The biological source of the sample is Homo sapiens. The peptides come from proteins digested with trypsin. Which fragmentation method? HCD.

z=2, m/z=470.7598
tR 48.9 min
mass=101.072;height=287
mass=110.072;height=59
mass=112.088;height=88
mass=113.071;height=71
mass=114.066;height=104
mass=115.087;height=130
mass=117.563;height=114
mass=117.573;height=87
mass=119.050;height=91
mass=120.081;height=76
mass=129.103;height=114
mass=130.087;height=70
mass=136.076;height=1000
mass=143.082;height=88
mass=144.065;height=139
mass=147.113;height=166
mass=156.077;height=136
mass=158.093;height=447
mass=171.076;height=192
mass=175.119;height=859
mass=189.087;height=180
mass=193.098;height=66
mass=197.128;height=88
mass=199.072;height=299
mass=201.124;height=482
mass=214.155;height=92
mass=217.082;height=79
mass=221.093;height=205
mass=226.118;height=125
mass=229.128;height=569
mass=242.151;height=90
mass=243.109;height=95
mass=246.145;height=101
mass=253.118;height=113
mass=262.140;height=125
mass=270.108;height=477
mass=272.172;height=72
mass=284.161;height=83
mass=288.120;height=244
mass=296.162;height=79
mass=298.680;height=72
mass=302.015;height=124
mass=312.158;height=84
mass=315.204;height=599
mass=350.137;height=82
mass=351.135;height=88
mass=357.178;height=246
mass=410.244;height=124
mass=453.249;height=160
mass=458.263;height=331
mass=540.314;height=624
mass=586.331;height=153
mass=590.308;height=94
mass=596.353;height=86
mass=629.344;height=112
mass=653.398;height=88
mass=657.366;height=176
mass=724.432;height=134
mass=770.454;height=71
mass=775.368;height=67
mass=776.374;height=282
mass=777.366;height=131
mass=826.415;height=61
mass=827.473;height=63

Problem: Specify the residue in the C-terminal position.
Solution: Lysine, K.

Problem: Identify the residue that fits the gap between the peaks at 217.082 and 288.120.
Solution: It works out to 71.038, which fits alanine (A) (residue mass 71.037).

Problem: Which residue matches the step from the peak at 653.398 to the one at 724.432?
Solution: The spacing comes out at 71.034. That corresponds to alanine (A), residue mass 71.037.

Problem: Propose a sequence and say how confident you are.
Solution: DTAIPQPAK (prob. 99%)

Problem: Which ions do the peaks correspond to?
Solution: 540.314 is y(5), 315.204 is y(3), 201.124 is y(2)-17, 270.108 is b(3)-18, 199.072 is b(2)-18, 101.072 is imm. Q, 288.120 is b(3), 189.087 is a(2), 147.113 is y(1), 724.432 is y(7), 129.103 is y(1)-18, 653.398 is y(6), 217.082 is b(2), 130.087 is y(1)-17

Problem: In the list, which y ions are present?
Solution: y1, y3, y5, y6 and y7.

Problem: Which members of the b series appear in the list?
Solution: b2 and b3.

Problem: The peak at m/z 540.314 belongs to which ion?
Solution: m/z 540.314 is identified as y(5), representing the last 5 residues (PQPAK), charge 1+.